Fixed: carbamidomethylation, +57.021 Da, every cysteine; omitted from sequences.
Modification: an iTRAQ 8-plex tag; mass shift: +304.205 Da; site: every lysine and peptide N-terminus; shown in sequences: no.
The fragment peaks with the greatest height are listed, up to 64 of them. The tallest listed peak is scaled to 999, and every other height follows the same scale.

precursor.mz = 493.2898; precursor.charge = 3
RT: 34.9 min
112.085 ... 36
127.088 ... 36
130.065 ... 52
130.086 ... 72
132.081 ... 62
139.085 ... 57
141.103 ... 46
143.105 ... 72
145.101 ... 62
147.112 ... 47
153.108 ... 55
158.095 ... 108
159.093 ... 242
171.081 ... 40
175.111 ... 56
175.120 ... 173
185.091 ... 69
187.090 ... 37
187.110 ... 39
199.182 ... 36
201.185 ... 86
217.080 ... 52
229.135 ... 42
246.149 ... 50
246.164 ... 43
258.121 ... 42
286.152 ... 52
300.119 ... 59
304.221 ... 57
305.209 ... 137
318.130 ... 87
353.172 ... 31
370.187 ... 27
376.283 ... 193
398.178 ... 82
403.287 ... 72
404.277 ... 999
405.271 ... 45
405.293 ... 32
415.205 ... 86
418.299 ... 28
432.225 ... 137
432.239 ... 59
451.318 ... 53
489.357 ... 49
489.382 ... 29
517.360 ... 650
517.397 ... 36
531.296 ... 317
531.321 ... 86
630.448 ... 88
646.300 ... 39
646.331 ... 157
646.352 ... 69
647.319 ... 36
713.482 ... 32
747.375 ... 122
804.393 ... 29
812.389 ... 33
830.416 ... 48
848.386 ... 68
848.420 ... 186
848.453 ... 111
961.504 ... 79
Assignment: VLITTDVWAR (confidence 99%)
Modifications: only the fixed ones; Theoretical neutral mass: 1476.8607 Da; Explained intensity: 66%; Cleavages seen: 9 of 9; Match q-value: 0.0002; Measured neutral mass: 1476.848 Da; Order not fixed by the main ion series: none
Peak identities:
112.085 ... 36 = imm. R-17
127.088 ... 36 = ?
130.065 ... 52 = ?
130.086 ... 72 = ?
132.081 ... 62 = ?
139.085 ... 57 = ?
141.103 ... 46 = ?
143.105 ... 72 = ?
145.101 ... 62 = ?
147.112 ... 47 = ?
153.108 ... 55 = ?
158.095 ... 108 = y(1)-17
159.093 ... 242 = imm. W
171.081 ... 40 = ?
175.111 ... 56 = ?
175.120 ... 173 = y(1)
185.091 ... 69 = ?
187.090 ... 37 = ?
187.110 ... 39 = ?
199.182 ... 36 = ?
201.185 ... 86 = ?
217.080 ... 52 = int TD
229.135 ... 42 = y(2)-17
246.149 ... 50 = y(2)
246.164 ... 43 = ?
258.121 ... 42 = int WA
286.152 ... 52 = int VW
300.119 ... 59 = int TTD-18
304.221 ... 57 = ?
305.209 ... 137 = cleaved tag
318.130 ... 87 = int TTD
353.172 ... 31 = ?
370.187 ... 27 = ?
376.283 ... 193 = a(1)
398.178 ... 82 = ?
403.287 ... 72 = ?
404.277 ... 999 = b(1)
405.271 ... 45 = ?
405.293 ... 32 = ?
415.205 ... 86 = y(3)-17
418.299 ... 28 = ?
432.225 ... 137 = ?
432.239 ... 59 = y(3)
451.318 ... 53 = ?
489.357 ... 49 = ?
489.382 ... 29 = a(2)
517.360 ... 650 = b(2)
517.397 ... 36 = ?
531.296 ... 317 = y(4)
531.321 ... 86 = ?
630.448 ... 88 = b(3)
646.300 ... 39 = ?
646.331 ... 157 = y(5)
646.352 ... 69 = ?
647.319 ... 36 = ?
713.482 ... 32 = b(4)-18
747.375 ... 122 = y(6)
804.393 ... 29 = ?
812.389 ... 33 = ?
830.416 ... 48 = y(7)-18
848.386 ... 68 = ?
848.420 ... 186 = y(7)
848.453 ... 111 = ?
961.504 ... 79 = y(8)

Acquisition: The sample was prepared from Arachis hypogaea. Conditions of this sample: run type: fraction series; material: shell; extract: high-pH reversed-phase peptide fraction; itraq channels: mixed treatment conditions. The proteins had been digested by trypsin. The instrument in this experiment was TripleTOF 5600.